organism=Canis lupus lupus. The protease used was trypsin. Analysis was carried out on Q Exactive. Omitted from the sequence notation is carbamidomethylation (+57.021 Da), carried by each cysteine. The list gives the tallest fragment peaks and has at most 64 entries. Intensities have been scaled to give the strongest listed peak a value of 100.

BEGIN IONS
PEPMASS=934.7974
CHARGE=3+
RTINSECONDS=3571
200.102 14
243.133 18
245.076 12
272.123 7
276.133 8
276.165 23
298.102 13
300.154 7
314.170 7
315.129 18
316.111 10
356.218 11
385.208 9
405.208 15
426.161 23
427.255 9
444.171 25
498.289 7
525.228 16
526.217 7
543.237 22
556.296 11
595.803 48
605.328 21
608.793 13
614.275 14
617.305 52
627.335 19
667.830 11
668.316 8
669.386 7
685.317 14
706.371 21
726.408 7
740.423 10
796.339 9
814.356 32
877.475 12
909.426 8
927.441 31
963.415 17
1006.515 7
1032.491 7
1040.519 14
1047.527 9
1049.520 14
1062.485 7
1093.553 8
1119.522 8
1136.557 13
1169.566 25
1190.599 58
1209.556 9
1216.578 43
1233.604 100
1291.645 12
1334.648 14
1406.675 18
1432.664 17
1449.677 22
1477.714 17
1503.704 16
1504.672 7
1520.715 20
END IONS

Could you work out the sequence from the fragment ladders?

Precursor at m/z 934.7974 and 3+, hence neutral mass 2801.370 Da.

From the C-terminus, the y series, with water plus one proton (19.018) as its origin:
y2 276.165: +257.147 = a gap consistent with E + K, or R + T
y3 405.208: +129.043 = E
y5 605.328: +200.120 = a gap consistent with L/I + S, or T + V
y6 706.371: +101.043 = T
y7 877.475: +171.104 = K(+43.01)
y9 1049.520: +172.045 = a gap consistent with D + G
y10 1136.557: +87.037 = S
y11 1233.604: +97.047 = P
y12 1334.648: +101.044 = T
y13 1449.677: +115.029 = D
y14 1520.715: +71.038 = A
Delta mass, final y ion to intact peptide (MH+): 1281.66 = a stretch of undetermined residues

The b series is read from the N-terminus and starts from a proton (1.007):
b2 245.076: +244.069 = a gap consistent with D + E, or M(+15.99) + P
b3 316.111: +71.035 = A
b4 444.171: +128.060 = Q
b5 543.237: +99.066 = V
b6 614.275: +71.038 = A
b7 685.317: +71.042 = A
b8 814.356: +129.039 = E
b9 927.441: +113.085 = L/I
b10 1040.519: +113.078 = L/I
b11 1169.566: +129.047 = E

b 1169.566 plus y 1520.715 differs from the neutral mass plus two protons by 113.10 = L/I

That gives <244.069>AQVAAELLELADTPS<172.045>K[+43.0058]T<200.120>E<257.147>; these steps do not settle the rest. Each L may be isoleucine.

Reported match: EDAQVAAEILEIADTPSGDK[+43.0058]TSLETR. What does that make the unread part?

ED weighs 244.070, for the gap of 244.069.
GD weighs 172.048, for the gap of 172.045.
SL weighs 200.116, for the gap of 200.120.
TR weighs 257.149, for the gap of 257.147.
The peptide's calculated mass is 2801.357 Da.

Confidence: probable
Peak assignments: 200.102: internal AQ; 243.133: internal EI; 245.076: b2; 272.123: internal AAE; 276.165: y2; 298.102: b3-H2O; 300.154: internal IAD; 314.170: internal AEI; 315.129: internal DAQ; 316.111: b3; 356.218: internal EIL; 385.208: internal AAEI; 405.208: y3; 426.161: b4-H2O; 427.255: internal AEIL; 444.171: b4; 525.228: b5-H2O; 526.217: b5-NH3; 543.237: b5; 605.328: y5; 608.793: y11-NH3(2+); 614.275: b6; 617.305: y11(2+); 667.830: y12(2+); 685.317: b7; 706.371: y6; 796.339: b8-H2O; 814.356: b8; 877.475: y7; 909.426: b9-H2O; 927.441: b9; 1032.491: y9-NH3; 1040.519: b10; 1049.520: y9; 1119.522: y10-NH3; 1136.557: y10; 1169.566: b11; 1216.578: y11-NH3; 1233.604: y11; 1334.648: y12; 1432.664: y13-NH3; 1449.677: y13; 1520.715: y14